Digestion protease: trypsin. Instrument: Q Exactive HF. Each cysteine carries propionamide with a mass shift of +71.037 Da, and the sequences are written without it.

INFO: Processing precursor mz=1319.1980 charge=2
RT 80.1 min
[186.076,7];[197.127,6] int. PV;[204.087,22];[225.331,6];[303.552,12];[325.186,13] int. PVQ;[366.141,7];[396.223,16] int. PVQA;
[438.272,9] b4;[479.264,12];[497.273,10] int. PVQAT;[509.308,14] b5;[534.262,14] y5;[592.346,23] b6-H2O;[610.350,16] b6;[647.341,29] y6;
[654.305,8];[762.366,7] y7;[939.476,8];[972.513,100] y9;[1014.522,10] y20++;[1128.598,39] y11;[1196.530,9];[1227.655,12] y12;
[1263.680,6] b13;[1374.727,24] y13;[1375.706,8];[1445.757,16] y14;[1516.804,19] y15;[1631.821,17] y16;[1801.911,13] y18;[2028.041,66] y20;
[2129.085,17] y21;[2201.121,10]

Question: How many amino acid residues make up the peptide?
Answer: Residue count: 26.

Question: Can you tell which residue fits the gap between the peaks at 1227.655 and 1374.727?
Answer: Gap: 147.072 | Match: phenylalanine (F) | Residue mass: 147.068

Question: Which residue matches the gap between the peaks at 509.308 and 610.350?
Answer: With a residue mass of 101.048, threonine (T) matches the gap of 101.042.

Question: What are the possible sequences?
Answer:
  LPVQATPEGLDAAFVGVPLDIGTSNR	99%

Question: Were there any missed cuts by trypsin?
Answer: No.